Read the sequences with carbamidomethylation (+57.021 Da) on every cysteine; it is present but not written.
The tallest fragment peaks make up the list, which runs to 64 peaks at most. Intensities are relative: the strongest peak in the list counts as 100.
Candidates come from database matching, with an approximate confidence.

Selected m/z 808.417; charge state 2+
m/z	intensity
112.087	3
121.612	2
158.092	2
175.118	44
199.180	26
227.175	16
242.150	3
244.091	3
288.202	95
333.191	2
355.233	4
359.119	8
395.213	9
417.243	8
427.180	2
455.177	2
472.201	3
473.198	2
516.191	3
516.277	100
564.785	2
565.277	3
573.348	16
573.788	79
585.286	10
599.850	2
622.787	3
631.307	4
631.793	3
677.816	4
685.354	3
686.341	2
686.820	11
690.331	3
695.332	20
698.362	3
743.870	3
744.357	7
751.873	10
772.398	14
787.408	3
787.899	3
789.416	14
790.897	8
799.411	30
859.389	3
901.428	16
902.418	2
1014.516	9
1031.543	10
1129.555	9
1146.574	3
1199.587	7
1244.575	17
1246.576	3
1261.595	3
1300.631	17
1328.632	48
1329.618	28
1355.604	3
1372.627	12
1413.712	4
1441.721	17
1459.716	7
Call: LLQDDLESERELR
Chance of being right: 99%
Modifications: none
Elemental formula: C67H114N20O26
Matched intensity: 88%
Backbone bonds with an ion: 11 of 12
Protein: Paramyosin (100114679, A0A7M7H8N9)
Protein's organism: Nasonia vitripennis
Ions assigned:
516.28 → y8^2
288.20 → y2
573.79 → y9^2
1328.63 → b11
175.12 → y1
799.41 → precursor-H2O^2
199.18 → a2
695.33 → y11^2
1244.58 → y10-NH3
1441.72 → b12
1300.63 → a11
227.18 → b2
573.35 → y4
901.43 → y7-NH3
772.40 → y6-NH3
789.42 → y6
1372.63 → y11-NH3
686.82 → y11-NH3^2
751.87 → y12^2
585.29 → b5
1031.54 → y8
1129.56 → y9-NH3
1014.52 → y8-NH3
395.21 → y6^2
359.12 → internal-QDD
417.24 → y3
1199.59 → b10
1413.71 → a12
355.23 → b3
631.31 → y10^2
244.09 → internal-QD
112.09 → imm R-NH3
685.35 → y5-NH3
565.28 → y9-NH3^2
472.20 → internal-LQDD
1261.60 → y10
242.15 → internal-LQ
698.36 → b6
622.79 → y10-NH3^2
1146.57 → y9
564.79 → y9-H2O^2
158.09 → y1-NH3

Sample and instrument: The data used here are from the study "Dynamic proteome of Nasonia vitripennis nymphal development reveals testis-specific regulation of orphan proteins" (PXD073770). Sample species: Nasonia vitripennis. For digestion, trypsin was used. The mass spectrometer used for acquisition was Q Exactive HF.